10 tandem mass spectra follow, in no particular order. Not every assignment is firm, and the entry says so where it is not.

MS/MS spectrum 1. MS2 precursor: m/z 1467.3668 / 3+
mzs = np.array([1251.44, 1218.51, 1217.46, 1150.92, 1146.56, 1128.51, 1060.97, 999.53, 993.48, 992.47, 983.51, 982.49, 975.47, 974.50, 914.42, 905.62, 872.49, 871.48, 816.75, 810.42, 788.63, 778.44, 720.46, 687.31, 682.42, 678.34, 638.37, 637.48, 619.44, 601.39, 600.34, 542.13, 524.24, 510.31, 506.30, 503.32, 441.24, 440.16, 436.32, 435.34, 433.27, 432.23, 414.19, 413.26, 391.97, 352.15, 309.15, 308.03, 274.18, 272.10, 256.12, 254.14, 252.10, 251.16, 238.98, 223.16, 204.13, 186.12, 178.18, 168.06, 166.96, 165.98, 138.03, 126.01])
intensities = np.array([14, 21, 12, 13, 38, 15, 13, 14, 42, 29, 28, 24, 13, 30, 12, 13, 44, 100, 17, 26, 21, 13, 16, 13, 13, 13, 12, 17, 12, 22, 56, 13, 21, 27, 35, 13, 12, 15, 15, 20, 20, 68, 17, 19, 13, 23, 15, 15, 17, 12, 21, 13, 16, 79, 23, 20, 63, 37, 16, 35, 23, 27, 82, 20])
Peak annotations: none made
Match: no confident match

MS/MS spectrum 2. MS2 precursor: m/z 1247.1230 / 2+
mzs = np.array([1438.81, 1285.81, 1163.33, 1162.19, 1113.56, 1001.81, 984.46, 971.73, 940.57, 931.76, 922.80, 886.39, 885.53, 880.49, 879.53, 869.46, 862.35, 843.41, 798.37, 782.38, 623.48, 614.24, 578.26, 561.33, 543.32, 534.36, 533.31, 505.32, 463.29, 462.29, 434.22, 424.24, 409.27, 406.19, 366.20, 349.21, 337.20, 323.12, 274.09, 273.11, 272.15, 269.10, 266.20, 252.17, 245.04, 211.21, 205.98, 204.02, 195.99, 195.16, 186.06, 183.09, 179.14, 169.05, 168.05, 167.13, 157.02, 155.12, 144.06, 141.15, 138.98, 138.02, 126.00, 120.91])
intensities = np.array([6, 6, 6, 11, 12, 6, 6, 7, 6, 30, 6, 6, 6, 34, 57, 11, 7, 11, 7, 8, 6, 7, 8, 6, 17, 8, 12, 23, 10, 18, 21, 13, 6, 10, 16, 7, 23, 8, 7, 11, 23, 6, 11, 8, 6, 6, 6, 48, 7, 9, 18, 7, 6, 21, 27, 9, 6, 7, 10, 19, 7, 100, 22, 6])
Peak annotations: none made
Match: no confident match

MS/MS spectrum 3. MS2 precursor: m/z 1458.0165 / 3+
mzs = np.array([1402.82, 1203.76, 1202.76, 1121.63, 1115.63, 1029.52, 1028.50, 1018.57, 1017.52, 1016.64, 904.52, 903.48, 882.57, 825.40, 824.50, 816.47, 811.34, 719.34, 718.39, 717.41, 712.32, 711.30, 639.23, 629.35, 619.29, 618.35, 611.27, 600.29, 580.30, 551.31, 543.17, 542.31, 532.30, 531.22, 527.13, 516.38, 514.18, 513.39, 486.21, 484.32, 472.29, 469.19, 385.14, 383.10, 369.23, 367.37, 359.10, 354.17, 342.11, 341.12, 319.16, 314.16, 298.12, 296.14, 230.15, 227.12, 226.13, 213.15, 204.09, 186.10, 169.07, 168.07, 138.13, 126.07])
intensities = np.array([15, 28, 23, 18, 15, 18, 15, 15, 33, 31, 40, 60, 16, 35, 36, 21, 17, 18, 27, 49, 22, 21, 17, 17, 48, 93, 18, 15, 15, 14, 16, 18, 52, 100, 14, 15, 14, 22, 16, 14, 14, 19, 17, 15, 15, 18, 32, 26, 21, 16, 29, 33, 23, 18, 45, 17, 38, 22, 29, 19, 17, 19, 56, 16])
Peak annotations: none made
Match: unassigned

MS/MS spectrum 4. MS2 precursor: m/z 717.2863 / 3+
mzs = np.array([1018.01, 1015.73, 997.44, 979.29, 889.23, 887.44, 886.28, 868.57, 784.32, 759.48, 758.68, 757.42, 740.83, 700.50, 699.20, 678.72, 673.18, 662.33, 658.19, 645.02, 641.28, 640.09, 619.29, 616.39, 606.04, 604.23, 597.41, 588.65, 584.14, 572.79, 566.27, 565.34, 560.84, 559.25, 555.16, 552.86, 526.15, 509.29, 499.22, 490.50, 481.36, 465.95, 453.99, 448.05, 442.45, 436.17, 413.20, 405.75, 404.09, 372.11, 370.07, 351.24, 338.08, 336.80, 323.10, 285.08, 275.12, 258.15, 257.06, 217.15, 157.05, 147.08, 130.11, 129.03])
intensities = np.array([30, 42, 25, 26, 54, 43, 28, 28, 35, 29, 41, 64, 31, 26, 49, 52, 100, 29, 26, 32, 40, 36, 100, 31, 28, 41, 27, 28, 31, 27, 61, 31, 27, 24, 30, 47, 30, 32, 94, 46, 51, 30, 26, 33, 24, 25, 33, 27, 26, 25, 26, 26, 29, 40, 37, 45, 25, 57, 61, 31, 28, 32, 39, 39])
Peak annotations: none made
Match: none found

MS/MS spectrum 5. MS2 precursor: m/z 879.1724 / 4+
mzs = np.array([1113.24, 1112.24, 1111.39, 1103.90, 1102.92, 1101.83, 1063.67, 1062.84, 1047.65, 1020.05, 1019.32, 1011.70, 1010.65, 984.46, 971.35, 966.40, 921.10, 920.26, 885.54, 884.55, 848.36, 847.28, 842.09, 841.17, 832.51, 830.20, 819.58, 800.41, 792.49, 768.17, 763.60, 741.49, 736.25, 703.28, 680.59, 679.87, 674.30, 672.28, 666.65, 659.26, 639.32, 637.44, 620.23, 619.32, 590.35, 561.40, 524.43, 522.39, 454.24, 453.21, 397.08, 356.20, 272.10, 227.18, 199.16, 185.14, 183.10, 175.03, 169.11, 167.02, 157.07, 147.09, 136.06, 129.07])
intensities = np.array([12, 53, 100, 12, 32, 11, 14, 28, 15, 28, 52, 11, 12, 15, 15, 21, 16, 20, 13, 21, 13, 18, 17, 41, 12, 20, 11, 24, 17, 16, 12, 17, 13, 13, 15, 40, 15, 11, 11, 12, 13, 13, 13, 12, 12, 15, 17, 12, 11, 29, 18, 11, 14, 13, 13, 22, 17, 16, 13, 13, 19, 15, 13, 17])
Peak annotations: none made
Match: none found

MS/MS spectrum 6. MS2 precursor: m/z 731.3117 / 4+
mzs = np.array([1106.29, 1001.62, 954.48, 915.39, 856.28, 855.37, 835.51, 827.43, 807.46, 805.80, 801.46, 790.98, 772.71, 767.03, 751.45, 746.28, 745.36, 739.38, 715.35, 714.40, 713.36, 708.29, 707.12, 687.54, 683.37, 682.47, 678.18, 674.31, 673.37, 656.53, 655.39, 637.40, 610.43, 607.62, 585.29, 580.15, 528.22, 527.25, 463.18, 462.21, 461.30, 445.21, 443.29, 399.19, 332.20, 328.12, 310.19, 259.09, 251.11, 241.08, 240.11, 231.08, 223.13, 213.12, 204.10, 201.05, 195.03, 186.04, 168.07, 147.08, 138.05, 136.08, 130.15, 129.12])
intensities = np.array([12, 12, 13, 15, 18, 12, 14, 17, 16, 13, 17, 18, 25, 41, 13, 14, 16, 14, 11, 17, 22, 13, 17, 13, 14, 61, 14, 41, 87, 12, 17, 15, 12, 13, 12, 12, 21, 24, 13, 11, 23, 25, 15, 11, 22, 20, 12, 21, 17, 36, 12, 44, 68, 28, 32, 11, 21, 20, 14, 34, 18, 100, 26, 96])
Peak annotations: 129.12 = y1-18, 136.08 = immonium Y, 147.08 = y1, 231.08 = a2, 241.08 = b2-18, 259.09 = b2, 328.12 = b3-98, 332.20 = y3, 443.29 = y4-18, 461.30 = y4, 527.25 = y14^3+, 673.37 = y6, 674.31 = y6 M+1, 801.46 = y7, 1001.62 = y9
Match: EES[Phospho]YESSGEHESLTM[Oxidation]ESLKPDEGKK (very low); alternatively EESYESSGEHES[Phospho]LTM[Oxidation]ESLKPDEGKK (very low); alternatively EESYES[Phospho]SGEHESLTM[Oxidation]ESLKPDEGKK (very low); alternatively EESYESS[Phospho]GEHESLTM[Oxidation]ESLKPDEGKK (very low)
Same sequence; the site is what is uncertain.
Source protein: Microtubule-associated protein 2 (Map2, P20357)
Species: Mus musculus

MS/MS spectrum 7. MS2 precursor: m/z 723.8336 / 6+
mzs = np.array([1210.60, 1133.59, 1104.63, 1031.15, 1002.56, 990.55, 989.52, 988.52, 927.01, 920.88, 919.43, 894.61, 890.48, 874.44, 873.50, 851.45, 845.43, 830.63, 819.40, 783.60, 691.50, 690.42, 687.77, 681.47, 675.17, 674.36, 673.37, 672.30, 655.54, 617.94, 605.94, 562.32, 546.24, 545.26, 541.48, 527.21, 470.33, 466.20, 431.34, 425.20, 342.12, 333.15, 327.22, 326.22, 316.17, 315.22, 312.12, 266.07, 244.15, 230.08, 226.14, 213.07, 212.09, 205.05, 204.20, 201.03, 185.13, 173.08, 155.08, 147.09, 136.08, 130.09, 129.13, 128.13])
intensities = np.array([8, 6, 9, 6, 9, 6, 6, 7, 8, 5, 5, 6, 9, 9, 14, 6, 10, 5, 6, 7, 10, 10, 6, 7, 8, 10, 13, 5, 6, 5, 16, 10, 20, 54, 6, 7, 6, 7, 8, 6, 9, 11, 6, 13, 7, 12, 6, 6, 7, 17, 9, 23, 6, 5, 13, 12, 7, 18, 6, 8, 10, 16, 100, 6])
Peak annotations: none made
Match: none found

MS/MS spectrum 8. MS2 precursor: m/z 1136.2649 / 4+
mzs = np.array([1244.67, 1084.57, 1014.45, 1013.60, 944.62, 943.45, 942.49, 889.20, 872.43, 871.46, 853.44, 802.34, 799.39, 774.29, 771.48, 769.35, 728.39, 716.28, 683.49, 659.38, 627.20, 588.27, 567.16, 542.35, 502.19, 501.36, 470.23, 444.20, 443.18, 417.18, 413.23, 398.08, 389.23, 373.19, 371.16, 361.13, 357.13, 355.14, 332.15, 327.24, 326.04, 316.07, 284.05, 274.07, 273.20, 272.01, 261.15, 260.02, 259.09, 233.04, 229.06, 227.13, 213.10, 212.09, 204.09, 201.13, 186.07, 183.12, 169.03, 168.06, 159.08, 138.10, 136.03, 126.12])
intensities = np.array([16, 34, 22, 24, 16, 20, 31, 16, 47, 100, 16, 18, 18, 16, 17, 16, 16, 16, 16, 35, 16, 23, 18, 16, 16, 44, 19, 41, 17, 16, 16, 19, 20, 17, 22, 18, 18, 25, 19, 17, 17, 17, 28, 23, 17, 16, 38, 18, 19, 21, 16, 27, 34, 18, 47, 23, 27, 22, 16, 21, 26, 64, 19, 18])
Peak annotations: none made
Match: no peptide assigned

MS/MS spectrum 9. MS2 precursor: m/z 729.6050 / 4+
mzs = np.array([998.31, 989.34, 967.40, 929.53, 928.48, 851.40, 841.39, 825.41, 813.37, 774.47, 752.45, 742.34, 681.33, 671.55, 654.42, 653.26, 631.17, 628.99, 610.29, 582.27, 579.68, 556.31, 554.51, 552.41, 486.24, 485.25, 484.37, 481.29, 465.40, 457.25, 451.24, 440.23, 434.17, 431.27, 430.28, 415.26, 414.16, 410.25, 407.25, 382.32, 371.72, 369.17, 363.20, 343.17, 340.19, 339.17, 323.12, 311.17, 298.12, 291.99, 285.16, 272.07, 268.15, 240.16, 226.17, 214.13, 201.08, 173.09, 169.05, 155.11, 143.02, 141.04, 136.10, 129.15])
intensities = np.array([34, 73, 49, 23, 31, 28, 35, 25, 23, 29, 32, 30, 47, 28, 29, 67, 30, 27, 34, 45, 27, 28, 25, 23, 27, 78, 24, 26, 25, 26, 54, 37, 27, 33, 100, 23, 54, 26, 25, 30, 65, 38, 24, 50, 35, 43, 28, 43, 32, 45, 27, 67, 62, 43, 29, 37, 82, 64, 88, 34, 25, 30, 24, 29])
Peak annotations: none made
Match: no peptide assigned

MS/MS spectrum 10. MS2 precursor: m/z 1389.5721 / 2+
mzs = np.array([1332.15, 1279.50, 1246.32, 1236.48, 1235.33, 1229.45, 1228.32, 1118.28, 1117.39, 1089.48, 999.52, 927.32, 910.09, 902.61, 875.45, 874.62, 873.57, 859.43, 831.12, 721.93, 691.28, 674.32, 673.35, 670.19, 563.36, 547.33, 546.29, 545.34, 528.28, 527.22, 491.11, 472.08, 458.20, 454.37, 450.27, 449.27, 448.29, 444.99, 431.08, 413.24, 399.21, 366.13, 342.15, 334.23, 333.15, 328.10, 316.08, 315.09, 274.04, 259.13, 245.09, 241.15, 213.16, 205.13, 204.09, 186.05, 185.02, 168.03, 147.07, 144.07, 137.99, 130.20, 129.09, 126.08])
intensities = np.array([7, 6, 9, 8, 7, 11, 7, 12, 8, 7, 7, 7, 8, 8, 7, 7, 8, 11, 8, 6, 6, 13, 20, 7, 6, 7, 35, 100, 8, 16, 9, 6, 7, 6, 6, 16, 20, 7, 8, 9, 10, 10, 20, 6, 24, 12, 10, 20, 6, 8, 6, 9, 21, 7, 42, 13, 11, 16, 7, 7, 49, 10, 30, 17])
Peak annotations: 129.09 = y1-18, 147.07 = y1, 186.05 = y2-18, 204.09 = y2, 241.15 = b2-18, 259.13 = b2, 315.09 = y3-18, 328.10 = b3-18, 333.15 = y3, 431.08 = y4-17, 448.29 = y4, 491.11 = b4-18, 527.22 = y5-18, 545.34 = y5, 546.29 = y5 M+1, 673.35 = y6, 873.57 = y8, 1117.39 = b10-18, 1236.48 = a11, 1246.32 = b11-18
Match: EESYESSGEHES[Phospho]LTMESLKPDEGK (low); alternatively EESYESSGEHESLT[Phospho]MESLKPDEGK (very low); alternatively EES[Phospho]YESSGEHESLTMESLKPDEGK (very low); alternatively EESYESSGEHESLTMES[Phospho]LKPDEGK (very low)
Same sequence; the site is what is uncertain.
Source protein: Microtubule-associated protein 2 (Map2, P20357)
Species: Mus musculus

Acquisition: Organism(s): Mus musculus. The measurements were made on Orbitrap Fusion Lumos. Fragment m/z values are accurate only to about 0.5.